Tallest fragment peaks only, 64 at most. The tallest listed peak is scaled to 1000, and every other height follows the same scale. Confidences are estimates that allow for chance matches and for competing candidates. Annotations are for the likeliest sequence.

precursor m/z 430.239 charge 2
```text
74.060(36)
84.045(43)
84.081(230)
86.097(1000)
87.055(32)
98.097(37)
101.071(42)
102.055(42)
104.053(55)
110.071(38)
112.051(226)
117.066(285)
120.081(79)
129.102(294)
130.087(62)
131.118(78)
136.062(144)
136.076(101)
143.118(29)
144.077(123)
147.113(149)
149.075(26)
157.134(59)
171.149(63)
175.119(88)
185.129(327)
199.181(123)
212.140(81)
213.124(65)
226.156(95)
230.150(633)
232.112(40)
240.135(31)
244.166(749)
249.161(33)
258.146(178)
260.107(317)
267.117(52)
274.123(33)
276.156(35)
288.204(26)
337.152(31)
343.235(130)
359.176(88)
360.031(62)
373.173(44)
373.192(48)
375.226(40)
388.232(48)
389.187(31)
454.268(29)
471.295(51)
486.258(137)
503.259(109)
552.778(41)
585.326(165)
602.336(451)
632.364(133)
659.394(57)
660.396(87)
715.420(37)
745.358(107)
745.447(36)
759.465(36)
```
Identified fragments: 84.05 (imm E-H2O), 84.08 (imm K-NH3), 86.10 (imm L/I), 102.06 (imm E), 230.15 (a2+), 240.14 (b2-H2O+), 258.15 (b2+), 373.17 (b3+), 486.26 (b4+), 585.33 (y5-NH3+), 602.34 (y5+)
Putative peptide: KEN[Deamidated]IILE (0.90)
Mods: deamidation on N3; Calculated mass: 858.4698 Da; Intensity explained: 36%; Bonds covered: 3 of 6; Measured neutral mass: 858.463 Da; Order not shown by the fragments: K1-E2, I5-E7

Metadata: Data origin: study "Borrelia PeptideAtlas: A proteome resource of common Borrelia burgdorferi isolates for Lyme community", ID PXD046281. Sample from Borreliella burgdorferi. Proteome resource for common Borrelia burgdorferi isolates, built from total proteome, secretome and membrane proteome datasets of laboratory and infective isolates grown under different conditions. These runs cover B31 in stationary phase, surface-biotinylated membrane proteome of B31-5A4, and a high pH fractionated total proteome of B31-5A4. The sample: run type: fraction series; strain: B31-5A4; extract: total proteome, high pH reversed-phase fractionation; fraction: fraction 1.